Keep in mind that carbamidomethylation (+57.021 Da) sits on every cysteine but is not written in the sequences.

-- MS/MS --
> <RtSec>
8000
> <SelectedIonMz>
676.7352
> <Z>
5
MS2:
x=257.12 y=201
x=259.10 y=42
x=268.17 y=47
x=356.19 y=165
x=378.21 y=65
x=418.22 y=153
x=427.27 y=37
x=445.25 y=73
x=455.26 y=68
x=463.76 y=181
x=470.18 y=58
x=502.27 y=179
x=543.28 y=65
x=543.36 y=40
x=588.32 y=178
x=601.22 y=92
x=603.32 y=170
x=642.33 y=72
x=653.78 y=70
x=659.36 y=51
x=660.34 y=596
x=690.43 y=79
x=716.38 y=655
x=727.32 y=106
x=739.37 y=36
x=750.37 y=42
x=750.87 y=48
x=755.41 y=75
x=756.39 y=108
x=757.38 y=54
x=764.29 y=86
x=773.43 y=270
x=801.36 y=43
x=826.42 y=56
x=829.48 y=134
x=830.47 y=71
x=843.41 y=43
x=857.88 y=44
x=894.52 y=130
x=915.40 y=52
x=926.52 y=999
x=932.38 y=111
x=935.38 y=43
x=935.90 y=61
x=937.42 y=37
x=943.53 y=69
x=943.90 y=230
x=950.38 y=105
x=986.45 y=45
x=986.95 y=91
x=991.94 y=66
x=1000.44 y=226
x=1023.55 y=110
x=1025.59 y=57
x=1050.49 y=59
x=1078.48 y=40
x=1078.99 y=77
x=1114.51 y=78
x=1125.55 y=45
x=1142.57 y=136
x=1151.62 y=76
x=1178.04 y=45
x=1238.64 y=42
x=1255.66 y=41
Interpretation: GGSMHMYSVKNNFFGGN[Deamidated]GIVGAQVPIGAGLGWR
Est. probability: 95%
Elemental formula: C151H227N43O42S2 | Calculated monoisotopic mass: 3378.6390 Da | Explained intensity: 57% | Cleavages seen: 18 of 32 | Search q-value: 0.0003 | Observed mass: 3378.640 Da | Order taken from the database: G1-H5, S8-V9, F14-G16, V20-Q23, G29-L30, G31-R33
Marked peaks:
926.52 y9
716.38 y7
943.90 b18++
1000.44 b19++
257.12 internal GAQ
463.76 y9++
588.32 y5
356.19 internal VGAQ
418.22 y3
829.48 y8
932.38 b9-H2O
727.32 b13++
950.38 b9
601.22 b6
764.29 b7
642.33 y6-NH3
653.78 b12++
991.94 b19-NH3++
1050.49 a10
470.18 b5
1025.59 y10
915.40 b17++
659.36 y6
268.17 internal PIG
1178.04 b23++
857.88 b16++
935.38 b18-NH3++
1078.48 b10

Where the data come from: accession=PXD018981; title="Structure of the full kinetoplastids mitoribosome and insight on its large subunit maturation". Organisms in this study: Leishmania tarentolae and Trypanosoma cruzi cruzi. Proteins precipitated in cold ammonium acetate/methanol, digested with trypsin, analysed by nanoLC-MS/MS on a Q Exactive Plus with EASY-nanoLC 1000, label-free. Proteins were subjected to digestion with trypsin.